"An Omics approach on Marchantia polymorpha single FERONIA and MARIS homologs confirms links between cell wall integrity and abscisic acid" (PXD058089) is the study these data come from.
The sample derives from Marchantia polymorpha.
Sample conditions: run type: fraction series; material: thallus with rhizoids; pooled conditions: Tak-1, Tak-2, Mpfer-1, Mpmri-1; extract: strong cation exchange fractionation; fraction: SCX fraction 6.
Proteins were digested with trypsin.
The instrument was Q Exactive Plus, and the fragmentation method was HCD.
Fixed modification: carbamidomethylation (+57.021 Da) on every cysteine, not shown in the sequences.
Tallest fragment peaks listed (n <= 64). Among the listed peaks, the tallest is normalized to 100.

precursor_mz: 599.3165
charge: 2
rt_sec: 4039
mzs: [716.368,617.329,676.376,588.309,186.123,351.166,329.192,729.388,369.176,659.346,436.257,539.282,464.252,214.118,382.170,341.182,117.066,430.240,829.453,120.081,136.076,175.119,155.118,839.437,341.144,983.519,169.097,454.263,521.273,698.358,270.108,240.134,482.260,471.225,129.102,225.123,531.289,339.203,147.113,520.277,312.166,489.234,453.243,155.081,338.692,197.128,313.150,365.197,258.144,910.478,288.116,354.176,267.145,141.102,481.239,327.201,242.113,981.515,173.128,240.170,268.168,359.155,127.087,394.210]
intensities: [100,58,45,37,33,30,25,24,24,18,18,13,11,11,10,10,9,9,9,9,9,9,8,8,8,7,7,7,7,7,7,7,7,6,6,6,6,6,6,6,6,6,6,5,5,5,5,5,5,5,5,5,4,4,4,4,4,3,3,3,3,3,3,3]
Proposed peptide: [-17.0265]-QLGSIGAGTTPGR
Confidence in the match: 99%
Precursor mass error: +2.9 ppm
Matched intensity: 49%
Cleavages seen: 9 of 12
Measured neutral mass: 1196.618 Da
Order taken from the database: Q1-L2, G3-S4, P11-G12
Matched peaks: int(PG-CO) = 127.087; int(PG) = 155.081; y1 = 175.119; a2 = 197.128; b2 = 225.123; int(LGS-H2O) = 240.134; int(LGS) = 258.144; y3-NH3 = 312.166; y3 = 329.192; a4 = 341.182; b4-H2O = 351.166; b4 = 369.176; y4 = 430.240; a5 = 454.263; b5-H2O = 464.252; b5 = 482.260; b6-H2O = 521.273; y5 = 531.289; b6 = 539.282; y6 = 588.309; y7 = 659.346; y8-H2O = 698.358; y8 = 716.368; y9 = 829.453